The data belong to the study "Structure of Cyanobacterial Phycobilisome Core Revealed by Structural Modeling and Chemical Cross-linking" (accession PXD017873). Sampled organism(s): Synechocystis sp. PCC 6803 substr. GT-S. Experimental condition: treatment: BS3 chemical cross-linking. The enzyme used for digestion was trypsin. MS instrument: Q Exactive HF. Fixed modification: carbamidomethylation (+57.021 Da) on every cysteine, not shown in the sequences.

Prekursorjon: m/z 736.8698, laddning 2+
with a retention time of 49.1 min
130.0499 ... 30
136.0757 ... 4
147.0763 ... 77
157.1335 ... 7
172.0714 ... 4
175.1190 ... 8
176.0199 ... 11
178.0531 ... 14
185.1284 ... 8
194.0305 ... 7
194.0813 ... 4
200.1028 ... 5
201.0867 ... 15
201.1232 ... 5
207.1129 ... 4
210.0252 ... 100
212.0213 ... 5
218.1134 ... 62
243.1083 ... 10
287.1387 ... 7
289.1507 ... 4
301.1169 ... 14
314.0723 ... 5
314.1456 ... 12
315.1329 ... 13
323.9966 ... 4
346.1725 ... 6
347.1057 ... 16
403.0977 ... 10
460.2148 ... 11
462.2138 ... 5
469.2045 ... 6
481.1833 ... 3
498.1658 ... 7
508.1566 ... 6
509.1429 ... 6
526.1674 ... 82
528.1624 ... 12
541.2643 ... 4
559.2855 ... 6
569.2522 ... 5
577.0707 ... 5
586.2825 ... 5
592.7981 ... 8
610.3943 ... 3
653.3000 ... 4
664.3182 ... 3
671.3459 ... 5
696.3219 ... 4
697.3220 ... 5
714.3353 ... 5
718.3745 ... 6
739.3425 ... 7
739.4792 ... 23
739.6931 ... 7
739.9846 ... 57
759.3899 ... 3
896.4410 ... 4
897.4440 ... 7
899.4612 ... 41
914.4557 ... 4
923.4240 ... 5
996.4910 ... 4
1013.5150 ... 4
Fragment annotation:
147.0763 y1
218.1134 y2
130.0499 y1-NH3
201.0867 y2-NH3
314.1456 int. NAQ
460.2148 y5
243.1083 int. NGA
185.1284 b2
157.1335 a2
559.2855 y6
346.1725 y4
586.2825 b6
569.2522 b6-NH3
200.1028 y2-H2O
714.3353 b7
996.4910 b10-NH3
914.4557 b9
896.4410 b9-H2O
289.1507 y3
Best hit: ALTDNAQSLVNGAAQ
Confidence: 99%
Modified residues: none
Formula: C60H101N19O24
Theoretical neutral mass: 1471.7267 Da
Error: -1.1 ppm
Matched intensity: 33%
Cleavages seen: 9 of 14
Termini: one end was not made by the enzyme